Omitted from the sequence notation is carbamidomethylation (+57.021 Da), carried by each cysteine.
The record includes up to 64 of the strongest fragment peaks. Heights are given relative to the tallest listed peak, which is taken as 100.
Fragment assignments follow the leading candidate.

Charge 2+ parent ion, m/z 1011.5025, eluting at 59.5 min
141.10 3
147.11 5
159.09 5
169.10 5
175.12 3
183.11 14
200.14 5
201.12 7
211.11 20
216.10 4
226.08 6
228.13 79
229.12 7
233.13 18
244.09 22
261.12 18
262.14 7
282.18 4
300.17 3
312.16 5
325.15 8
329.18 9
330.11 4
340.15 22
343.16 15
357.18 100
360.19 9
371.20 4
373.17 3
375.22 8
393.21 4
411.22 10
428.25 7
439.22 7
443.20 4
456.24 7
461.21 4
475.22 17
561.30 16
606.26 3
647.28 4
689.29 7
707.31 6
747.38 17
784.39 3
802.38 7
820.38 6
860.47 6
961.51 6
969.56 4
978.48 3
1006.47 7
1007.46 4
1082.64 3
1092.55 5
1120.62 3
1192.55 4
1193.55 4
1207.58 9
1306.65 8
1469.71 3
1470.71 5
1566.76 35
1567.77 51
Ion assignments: {"147.11": "y1", "159.09": "immonium W", "200.14": "a2", "201.12": "internal EV-CO", "211.11": "b2-NH3", "216.10": "internal NE-CO", "226.08": "internal NE-H2O", "228.13": "b2", "229.12": "internal EV", "233.13": "internal PY-CO", "244.09": "internal NE", "261.12": "internal PY", "262.14": "y2", "300.17": "internal LW", "325.15": "internal NEV-H2O", "329.18": "a3", "340.15": "b3-NH3", "343.16": "internal NEV", "357.18": "b3", "360.19": "internal VPY", "373.17": "internal WW", "375.22": "y3", "428.25": "a4", "439.22": "b4-NH3", "456.24": "b4", "461.21": "internal DMTL", "475.22": "internal PYVD", "561.30": "y4", "606.26": "internal PYVDM", "707.31": "internal PYVDMT", "747.38": "y5", "860.47": "y6", "961.51": "y7", "1092.55": "y8", "1207.58": "y9", "1306.65": "y10", "1469.71": "y11", "1470.71": "y11 iso1", "1566.76": "y12", "1567.77": "y12 iso1"}
Rank 1: LNEVPYVDMTLWWLDK (99%)
Modified residues: none; Error: -3.2 ppm; Cleavages seen: 14 of 15; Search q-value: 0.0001; From protein: 3-phosphoshikimate 1-carboxyvinyltransferase (aroA, A3DK03); Protein positions: 188-203; Organism: Acetivibrio thermocellus; Neutral mass: 2020.990 Da; Order not fixed by the main ion series: L1-N2

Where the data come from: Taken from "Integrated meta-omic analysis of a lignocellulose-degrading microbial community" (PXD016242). Recorded for this sample: organism: SEM1b microbial consortium (Ruminiclostridium thermocellum, Coprothermobacter proteolyticus, Methanothermobacter thermautotrophicus and others); material: cells from culture; medium: spruce cellulose medium; time: 18 h. The enzyme used for digestion was trypsin. Precursors were fragmented using HCD; instrument: Q Exactive.